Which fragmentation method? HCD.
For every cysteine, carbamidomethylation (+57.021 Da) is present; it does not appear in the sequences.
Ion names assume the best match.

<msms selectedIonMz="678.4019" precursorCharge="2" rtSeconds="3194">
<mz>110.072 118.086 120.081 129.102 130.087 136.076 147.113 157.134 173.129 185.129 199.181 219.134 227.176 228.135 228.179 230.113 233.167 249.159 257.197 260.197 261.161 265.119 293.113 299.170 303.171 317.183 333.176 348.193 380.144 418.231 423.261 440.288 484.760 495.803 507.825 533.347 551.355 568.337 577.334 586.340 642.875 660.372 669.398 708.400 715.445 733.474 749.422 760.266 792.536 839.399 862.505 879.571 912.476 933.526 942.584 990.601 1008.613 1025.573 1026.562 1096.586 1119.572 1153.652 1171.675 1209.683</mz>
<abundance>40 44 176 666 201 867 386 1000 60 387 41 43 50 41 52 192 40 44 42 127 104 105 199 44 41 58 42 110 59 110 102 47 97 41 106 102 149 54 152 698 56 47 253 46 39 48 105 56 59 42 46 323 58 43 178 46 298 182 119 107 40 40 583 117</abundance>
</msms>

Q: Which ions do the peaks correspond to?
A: 147.11: y1 | 260.20: y2 | 423.26: y3 | 551.36: y4 | 792.54: y6 | 879.57: y7 | 440.29: y7^2 | 1008.61: y8 | 1171.68: y9 | 586.34: y9^2 | 642.88: y10^2 | 185.13: b2 | 348.19: b3 | 1209.68: b10 | 129.10: y1-H2O | 130.09: y1-NH3 | 533.35: y4-H2O | 990.60: y8-H2O | 495.80: y8-H2O^2 | 1153.65: y9-H2O | 577.33: y9-H2O^2 | 157.13: a2 | 669.40: prec-H2O^2 | 257.20: internal-KK | 265.12: internal-YE-CO | 293.11: internal-YE | 380.14: internal-YES | 136.08: imm(Y)

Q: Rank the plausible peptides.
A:
  AIYESLKKYLK - 99%